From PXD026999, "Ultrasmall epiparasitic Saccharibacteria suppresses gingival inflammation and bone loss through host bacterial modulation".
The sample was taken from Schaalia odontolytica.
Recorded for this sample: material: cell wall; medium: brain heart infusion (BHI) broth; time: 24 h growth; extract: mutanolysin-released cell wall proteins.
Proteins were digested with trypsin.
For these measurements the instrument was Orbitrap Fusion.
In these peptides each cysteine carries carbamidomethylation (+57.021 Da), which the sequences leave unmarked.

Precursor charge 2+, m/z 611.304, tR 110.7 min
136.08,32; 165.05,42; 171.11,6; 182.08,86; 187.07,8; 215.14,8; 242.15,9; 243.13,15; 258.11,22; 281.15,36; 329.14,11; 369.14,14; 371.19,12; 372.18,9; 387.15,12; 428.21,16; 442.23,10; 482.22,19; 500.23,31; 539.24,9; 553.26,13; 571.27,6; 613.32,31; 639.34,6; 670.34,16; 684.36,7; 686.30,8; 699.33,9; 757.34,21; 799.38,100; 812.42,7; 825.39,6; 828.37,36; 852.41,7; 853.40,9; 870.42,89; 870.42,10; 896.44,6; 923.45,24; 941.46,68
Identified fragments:
| m/z | ion |
|---|---|
| 182.08 | y1 |
| 281.15 | y2 |
| 243.13 | b2 |
| 372.18 | b3 |
| 500.23 | b4 |
| 613.32 | b5 |
| 670.34 | b6 |
| 799.38 | b7 |
| 870.42 | b8 |
| 941.46 | b9 |
| 482.22 | b4-18 |
| 852.41 | b8-18 |
| 923.45 | b9-18 |
| 215.14 | a2 |
| 171.11 | internal LG |
| 187.07 | internal GE |
| 242.15 | internal QL |
| 258.11 | internal EQ |
| 329.14 | internal GEAA |
| 369.14 | internal EEQ-18 |
| 371.19 | internal EQL |
| 387.15 | internal EEQ |
| 428.21 | internal EQLG |
| 136.08 | immonium Y |
Putative peptide: IEEQLGEAAVY (very strong, 99%)
Chemical formula: C54H84N12O20; Theoretical neutral mass: 1220.5925 Da; Bonds covered: 9 of 10; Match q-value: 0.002; From protein: Enolase (eno, A0A2X0U5Q7); Protein positions: 426-436; Termini: one end was not made by the enzyme; Residues the ladder does not order: I1-E2